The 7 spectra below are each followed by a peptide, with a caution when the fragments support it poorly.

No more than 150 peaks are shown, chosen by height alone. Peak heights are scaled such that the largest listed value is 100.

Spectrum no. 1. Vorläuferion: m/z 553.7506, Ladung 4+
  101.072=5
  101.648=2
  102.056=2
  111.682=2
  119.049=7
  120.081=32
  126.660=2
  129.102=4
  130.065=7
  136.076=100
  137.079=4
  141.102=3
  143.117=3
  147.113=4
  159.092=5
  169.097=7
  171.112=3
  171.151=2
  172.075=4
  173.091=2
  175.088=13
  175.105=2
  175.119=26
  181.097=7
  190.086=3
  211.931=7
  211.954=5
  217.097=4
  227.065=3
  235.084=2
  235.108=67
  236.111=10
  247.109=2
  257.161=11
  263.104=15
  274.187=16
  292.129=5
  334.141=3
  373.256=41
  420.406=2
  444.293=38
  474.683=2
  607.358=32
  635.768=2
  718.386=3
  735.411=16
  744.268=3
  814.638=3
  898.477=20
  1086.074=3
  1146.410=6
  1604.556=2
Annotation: no ion series assigned
Leading candidate: no confident match

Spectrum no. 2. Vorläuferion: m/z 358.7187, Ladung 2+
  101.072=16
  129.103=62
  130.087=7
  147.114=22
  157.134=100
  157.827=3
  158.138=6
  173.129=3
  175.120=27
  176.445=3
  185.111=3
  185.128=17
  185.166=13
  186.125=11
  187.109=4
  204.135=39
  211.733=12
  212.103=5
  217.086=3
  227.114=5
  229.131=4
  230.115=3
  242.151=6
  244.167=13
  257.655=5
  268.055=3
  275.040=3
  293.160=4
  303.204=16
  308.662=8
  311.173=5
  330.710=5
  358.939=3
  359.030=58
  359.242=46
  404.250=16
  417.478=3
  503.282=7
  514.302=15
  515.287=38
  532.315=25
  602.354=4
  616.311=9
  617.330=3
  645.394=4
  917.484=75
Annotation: imm(Q) 101.072 | y1-H2O 129.103 | y1-NH3 130.087 | y1 147.114 | a2 157.134 | a2 iso1 158.138 | b2 185.128 | y2-H2O 186.125 | y2-NH3 187.109 | y2 204.135 | QT-H2O internal 212.103 | QT internal 230.115 | LQ internal 242.151 | y5-H2O++ 257.655 | y3 303.204 | y4 404.250 | y5-H2O 514.302 | y5-NH3 515.287 | y5 532.315 | y6 645.394
Leading candidate: ALQTVGK
Estimated probability: 98%
PTMs: none; Intensity explained: 56%

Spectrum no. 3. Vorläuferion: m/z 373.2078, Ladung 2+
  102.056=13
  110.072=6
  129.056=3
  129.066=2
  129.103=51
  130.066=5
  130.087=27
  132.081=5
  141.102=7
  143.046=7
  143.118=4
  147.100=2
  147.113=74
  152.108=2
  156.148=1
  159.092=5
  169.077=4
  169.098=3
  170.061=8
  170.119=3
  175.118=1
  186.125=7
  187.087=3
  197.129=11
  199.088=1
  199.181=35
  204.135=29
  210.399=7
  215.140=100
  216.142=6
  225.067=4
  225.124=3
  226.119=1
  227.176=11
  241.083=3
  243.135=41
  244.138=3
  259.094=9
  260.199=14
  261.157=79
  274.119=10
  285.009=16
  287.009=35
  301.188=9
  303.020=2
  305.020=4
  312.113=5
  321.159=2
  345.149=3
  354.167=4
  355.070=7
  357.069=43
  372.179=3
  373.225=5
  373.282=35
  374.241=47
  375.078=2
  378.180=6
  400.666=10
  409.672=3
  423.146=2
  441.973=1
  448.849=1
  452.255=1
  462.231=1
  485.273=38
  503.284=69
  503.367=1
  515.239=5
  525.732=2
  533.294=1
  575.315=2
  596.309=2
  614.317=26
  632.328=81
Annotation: imm(E) 102.056 | y1-H2O 129.103 | y1-NH3 130.087 | y1 147.113 | y2-H2O 186.125 | y2 204.135 | a2 215.140 | a2 iso1 216.142 | b2-H2O 225.124 | EE-H2O internal 241.083 | b2 243.135 | b2 iso1 244.138 | EE internal 259.094 | y3 261.157 | b3-H2O 354.167 | EEL internal 372.179 | y5-H2O 485.273 | y5 503.284 | y6-H2O 614.317 | y6 632.328
Leading candidate: LEELGGK
Estimated probability: 85%
Other contenders: other [15%]
PTMs: none; Intensity explained: 61%

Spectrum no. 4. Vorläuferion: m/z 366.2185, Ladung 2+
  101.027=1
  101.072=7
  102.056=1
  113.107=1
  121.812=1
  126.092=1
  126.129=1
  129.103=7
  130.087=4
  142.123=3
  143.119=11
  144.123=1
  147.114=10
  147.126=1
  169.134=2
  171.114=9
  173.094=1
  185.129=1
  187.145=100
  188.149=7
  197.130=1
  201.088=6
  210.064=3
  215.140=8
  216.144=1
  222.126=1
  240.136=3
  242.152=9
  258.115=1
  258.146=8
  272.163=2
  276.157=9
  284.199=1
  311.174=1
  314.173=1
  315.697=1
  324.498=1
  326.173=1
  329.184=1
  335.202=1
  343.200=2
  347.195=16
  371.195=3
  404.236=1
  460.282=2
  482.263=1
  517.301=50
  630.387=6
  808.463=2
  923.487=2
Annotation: imm(E) 102.056 | y1-H2O 129.103 | y1-NH3 130.087 | LG-CO internal 143.119 | LG-CO internal iso1 144.123 | y1 147.114 | LG internal 171.114 | AE-CO internal 173.094 | IA internal 185.129 | a2 187.145 | a2 iso1 188.149 | b2-H2O 197.130 | AE internal 201.088 | b2 215.140 | b2 iso1 216.144 | GIA internal 242.152 | y2-H2O 258.146 | b3 272.163 | y2 276.157 | LGI internal 284.199 | IAE internal 314.173 | y6++ 315.697 | y3-H2O 329.184 | y3 347.195 | GIAE internal 371.195 | y4 460.282 | y5 517.301 | y6 630.387
Leading candidate: TLGIAEK
Estimated probability: 98%
PTMs: none; Intensity explained: 89%

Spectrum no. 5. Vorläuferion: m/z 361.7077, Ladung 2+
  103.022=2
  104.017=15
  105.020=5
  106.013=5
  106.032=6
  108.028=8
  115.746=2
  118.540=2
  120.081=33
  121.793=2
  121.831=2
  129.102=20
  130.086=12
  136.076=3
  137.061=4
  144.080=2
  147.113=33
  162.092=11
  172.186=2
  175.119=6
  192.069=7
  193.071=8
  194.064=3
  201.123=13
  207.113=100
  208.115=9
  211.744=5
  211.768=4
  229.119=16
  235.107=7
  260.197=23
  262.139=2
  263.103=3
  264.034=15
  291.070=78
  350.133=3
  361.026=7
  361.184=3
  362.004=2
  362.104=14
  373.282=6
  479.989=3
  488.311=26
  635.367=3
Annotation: no ion series assigned
Leading candidate: unidentified

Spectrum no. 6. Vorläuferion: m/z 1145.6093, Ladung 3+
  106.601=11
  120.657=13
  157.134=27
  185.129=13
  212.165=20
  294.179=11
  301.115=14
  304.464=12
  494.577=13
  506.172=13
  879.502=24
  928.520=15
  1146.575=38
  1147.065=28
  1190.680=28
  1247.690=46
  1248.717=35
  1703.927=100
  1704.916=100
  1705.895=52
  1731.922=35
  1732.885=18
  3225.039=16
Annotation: no ion series assigned
Leading candidate: none found

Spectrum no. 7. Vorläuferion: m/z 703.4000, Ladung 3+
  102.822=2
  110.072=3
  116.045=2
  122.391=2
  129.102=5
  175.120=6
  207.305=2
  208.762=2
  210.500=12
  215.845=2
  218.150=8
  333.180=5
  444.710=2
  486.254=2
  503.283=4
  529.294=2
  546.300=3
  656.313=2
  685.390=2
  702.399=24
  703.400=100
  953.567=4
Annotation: no ion series assigned
Leading candidate: no reliable match

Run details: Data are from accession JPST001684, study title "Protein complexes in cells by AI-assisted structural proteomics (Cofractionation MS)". organism=Bacillus subtilis subsp. subtilis str. 168. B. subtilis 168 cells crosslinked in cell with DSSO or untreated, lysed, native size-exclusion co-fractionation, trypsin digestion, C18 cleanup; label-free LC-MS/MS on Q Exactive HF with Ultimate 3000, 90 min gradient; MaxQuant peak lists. enzyme=trypsin.